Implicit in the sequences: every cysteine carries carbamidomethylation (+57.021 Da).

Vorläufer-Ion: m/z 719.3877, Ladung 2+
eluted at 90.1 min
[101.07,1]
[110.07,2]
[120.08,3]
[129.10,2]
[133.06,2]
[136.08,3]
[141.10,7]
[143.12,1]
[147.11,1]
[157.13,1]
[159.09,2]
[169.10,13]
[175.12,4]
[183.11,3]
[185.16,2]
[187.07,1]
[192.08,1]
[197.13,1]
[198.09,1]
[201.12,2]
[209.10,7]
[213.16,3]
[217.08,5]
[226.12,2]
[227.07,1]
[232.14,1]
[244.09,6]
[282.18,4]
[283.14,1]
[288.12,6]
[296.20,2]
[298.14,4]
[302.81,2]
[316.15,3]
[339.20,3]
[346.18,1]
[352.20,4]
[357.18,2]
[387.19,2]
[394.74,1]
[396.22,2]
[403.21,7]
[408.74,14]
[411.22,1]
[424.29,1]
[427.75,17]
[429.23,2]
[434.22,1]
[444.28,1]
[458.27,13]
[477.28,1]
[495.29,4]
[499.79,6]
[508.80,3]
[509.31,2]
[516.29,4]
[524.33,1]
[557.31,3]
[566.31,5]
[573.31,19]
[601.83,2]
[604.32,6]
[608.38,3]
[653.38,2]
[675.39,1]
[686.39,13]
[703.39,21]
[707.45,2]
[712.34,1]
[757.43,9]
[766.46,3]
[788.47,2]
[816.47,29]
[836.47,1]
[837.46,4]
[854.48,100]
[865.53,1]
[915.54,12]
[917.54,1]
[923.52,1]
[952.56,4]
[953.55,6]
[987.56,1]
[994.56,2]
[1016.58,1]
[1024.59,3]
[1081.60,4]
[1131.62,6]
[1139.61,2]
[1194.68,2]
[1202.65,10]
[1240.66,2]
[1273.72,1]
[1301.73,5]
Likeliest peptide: DQLESVLEVLHR (0.90)
Formula: C62H104N18O21 | Calculated mass: 1436.7623 Da | Error: -1.0 ppm | Intensity explained: 7% | Cleavages seen: 8 of 11 | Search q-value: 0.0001 | Residues whose order the peaks leave open: D1-Q2, V9-H11
Peaks accounted for:
101.07,Q immonium
110.07,H immonium
175.12,y1+
227.07,b2-NH3+
244.09,b2+
357.18,b3+
524.33,y4+
653.38,y5+
766.46,y6+
865.53,y7+
952.56,y8+
1081.60,y9+
1194.68,y10+
Further peaks fit a co-eluting peptide: AHPQGLVLVTDAVPALGLGNGR (3+), giving b2+ 209.10, y2+ 232.14, y3+ 346.18, y4+ 403.21, b4+ 434.22, y5+ 516.29, y6+ 573.31, b6+ 604.32, y7+ 686.39, b7+ 703.39, y8+ 757.43, b8+ 816.47, y9+ 854.48, b9+ 915.54, y10+ 953.55, y11+ 1024.59, b11+ 1131.62, b12+ 1202.65, y13+ 1240.66, b13+ 1301.73

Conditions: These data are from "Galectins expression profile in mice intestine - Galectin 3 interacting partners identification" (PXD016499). Species: Mus musculus. Sample details: strain: C57BL/6; material: jejunum enterocytes. Cleaved with trypsin. Which fragmentation method? HCD.